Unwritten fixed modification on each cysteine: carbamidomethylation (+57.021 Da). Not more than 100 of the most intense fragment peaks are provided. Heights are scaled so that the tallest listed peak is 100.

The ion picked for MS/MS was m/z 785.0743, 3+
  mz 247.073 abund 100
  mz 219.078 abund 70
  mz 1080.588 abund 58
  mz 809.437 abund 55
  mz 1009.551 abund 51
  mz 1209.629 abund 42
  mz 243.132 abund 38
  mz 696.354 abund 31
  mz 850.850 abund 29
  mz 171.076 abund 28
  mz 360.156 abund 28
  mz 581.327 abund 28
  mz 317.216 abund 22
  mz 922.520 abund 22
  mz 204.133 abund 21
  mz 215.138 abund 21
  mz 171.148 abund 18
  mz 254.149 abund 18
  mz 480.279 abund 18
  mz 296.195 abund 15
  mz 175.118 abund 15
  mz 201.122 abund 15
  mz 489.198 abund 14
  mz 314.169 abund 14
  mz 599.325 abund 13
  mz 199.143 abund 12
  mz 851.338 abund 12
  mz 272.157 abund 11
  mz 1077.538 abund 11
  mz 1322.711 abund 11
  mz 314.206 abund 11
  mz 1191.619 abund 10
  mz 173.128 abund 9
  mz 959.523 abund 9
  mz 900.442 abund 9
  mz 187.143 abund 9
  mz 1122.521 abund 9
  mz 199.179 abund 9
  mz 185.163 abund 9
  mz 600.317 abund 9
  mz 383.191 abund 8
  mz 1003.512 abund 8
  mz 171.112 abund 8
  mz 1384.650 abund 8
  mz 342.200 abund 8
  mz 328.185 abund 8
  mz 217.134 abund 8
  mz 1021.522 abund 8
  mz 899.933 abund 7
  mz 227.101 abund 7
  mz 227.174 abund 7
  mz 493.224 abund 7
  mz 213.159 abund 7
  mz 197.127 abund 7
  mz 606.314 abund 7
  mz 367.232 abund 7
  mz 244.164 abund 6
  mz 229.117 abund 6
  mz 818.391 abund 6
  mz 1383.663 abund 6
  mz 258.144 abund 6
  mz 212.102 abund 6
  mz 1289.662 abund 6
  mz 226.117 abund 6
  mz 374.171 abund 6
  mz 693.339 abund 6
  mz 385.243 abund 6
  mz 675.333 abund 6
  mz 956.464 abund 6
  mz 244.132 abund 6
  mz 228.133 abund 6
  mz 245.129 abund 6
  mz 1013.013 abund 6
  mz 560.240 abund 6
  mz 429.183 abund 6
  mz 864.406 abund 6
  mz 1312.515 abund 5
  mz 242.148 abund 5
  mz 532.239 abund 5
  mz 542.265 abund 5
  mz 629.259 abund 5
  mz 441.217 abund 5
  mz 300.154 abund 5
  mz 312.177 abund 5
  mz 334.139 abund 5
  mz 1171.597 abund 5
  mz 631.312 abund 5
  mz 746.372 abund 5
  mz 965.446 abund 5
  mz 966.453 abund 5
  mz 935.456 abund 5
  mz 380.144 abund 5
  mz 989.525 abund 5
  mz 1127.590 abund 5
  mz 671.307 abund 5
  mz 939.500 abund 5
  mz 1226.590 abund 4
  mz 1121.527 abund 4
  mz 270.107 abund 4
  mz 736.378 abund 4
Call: GLTIVGSVLEGTFLDN[Deamidated]HPQAQR (tentative)
Observed mass: 2352.201 Da
Explained peaks:
171.112 → b2
175.118 → y1
244.164 → a3
254.149 → b3-H2O
272.157 → b3
367.232 → b4-H2O
385.243 → b4
599.325 → y5
736.378 → y6
935.456 → y17++
966.453 → y8
1226.590 → y10
1384.650 → y12

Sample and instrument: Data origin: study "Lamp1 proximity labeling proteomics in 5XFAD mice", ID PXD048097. The specimen is from Mus musculus. Recorded for this sample: treatment: proximity labeling with Lamp1 bait. Protease used: trypsin. Instrument and fragmentation method: Q Exactive, HCD.